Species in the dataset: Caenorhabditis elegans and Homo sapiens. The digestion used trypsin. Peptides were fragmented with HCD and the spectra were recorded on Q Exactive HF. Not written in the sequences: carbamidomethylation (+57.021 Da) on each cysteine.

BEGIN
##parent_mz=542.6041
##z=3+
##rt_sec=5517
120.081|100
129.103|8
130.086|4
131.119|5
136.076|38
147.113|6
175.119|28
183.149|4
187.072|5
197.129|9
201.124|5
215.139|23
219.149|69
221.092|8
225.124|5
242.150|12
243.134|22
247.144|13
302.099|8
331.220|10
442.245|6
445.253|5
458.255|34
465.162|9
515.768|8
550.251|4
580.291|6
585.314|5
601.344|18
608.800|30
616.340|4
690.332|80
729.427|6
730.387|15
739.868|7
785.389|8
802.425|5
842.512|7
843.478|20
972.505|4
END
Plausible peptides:
#1 FVYGEDIAEAAERR, confident, 99%
PTMs: none
Share of listed intensity explained: 71%
Species: Caenorhabditis elegans
Interpreted peaks: immonium F (120.081); immonium Y (136.076); y1 (175.119); int. GE (187.072); a2 (219.149); int. YG (221.092); b2 (247.144); int. GED (302.099); y2 (331.220); y8++ (458.255); int. YGED (465.162); y9++ (515.768); y10++ (580.291); y5-NH3 (585.314); y11++ (608.800); y12++ (690.332); y13++ (739.868); y7-NH3 (785.389); y7 (802.425)